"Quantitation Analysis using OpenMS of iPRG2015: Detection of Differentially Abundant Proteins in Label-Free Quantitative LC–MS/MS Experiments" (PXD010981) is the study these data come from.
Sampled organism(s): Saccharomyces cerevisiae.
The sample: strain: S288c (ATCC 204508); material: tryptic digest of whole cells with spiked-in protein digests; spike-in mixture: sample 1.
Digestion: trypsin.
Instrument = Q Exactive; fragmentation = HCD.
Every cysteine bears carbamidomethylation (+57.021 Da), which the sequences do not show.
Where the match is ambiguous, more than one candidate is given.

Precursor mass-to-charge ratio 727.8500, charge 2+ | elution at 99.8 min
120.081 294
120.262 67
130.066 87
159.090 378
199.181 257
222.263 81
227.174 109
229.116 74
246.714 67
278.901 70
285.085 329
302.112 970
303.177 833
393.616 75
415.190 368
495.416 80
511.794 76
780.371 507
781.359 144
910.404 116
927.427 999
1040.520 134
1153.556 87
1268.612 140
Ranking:
1. WDLLFSQFDQR: 90%
Chemical formula: C68H95N17O19; Calculated mass: 1453.6990 Da; Precursor mass error: -9.3 ppm; Matched intensity: 82%; Bond coverage: 6 of 10; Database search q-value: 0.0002; Protein match: Glutamate 5-kinase (PRO1, P32264); Protein positions: 93-103; Protein's organism: Saccharomyces cerevisiae
Peak assignments:
ion	m/z
y7	927.427
b2	302.112
y2	303.177
y6	780.371
imm W	159.090
b3	415.190
imm F	120.081
int LL-CO	199.181
y10	1268.612
y8	1040.520
y7-NH3	910.404
int LL	227.174
int DL	229.116